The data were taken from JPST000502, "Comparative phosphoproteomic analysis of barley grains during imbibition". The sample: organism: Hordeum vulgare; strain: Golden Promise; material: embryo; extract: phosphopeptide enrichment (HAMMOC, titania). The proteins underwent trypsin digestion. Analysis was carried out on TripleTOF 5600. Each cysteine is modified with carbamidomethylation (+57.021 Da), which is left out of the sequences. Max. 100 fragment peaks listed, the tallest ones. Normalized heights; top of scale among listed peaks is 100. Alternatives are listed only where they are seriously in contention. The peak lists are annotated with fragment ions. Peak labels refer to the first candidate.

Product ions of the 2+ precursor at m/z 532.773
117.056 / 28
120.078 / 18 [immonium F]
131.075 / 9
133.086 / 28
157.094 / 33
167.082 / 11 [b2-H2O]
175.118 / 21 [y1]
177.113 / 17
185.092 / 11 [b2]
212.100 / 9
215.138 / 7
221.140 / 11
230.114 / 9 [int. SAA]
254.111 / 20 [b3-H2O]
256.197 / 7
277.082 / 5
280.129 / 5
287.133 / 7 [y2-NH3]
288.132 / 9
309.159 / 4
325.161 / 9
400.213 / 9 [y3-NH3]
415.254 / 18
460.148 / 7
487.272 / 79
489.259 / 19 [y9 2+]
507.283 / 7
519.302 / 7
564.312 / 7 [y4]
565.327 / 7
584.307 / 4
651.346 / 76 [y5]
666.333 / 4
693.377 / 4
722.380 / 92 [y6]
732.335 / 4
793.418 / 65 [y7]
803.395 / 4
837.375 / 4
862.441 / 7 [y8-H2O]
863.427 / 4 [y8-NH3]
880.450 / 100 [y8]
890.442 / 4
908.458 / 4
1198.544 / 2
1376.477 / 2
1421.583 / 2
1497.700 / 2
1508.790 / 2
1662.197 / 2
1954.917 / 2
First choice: SPSAASFLER
Reliability: secure
Modifications: none
Matched intensity: 57%
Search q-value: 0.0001
Measured neutral mass: 1063.531 Da